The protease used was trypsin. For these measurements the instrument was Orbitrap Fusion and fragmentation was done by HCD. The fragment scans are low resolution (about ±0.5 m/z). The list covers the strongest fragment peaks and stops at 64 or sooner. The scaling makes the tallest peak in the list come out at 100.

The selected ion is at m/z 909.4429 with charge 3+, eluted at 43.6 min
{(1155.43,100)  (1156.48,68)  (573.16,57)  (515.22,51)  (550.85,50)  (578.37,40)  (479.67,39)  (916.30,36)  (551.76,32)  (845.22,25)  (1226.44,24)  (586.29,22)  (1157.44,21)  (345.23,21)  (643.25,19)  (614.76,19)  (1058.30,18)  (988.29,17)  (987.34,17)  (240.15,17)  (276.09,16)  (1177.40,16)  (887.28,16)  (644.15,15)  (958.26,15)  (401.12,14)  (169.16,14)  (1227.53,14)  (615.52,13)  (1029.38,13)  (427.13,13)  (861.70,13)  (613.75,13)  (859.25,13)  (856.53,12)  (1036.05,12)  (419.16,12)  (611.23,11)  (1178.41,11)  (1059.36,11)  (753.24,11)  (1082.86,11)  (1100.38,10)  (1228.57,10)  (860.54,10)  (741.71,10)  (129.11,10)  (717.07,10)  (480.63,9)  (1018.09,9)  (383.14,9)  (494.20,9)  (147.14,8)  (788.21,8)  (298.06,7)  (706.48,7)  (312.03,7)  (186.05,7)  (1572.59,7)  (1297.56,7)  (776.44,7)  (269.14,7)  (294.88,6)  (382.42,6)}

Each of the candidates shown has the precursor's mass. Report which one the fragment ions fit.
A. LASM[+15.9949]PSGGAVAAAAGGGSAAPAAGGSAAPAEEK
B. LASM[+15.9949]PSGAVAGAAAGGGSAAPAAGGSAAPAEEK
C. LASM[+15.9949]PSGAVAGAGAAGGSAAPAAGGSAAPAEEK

A fits best. Matched fragment ions of the b and y series: 22 for A, 19 for B and 19 for C.

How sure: 0.99
Labelled peaks: 276.09 -> y2; 401.12 -> b4-H2O; 419.16 -> b4; 479.67 -> b11++; 494.20 -> y11++; 515.22 -> b12++; 550.85 -> b13++; 573.16 -> y5; 578.37 -> y13++; 586.29 -> b14++; 613.75 -> y14++; 614.76 -> b15++; 643.25 -> b16++; 644.15 -> y6; 706.48 -> b18-H2O++; 717.07 -> b8; 788.21 -> b9; 859.25 -> y9; 887.28 -> b10; 916.30 -> y10; 958.26 -> b11; 987.34 -> y11; 1029.38 -> b12; 1058.30 -> y12; 1059.36 -> y12 M+1; 1100.38 -> b13; 1155.43 -> y13; 1156.48 -> y13 M+1; 1226.44 -> y14; 1227.53 -> y14 M+1; 1297.56 -> y15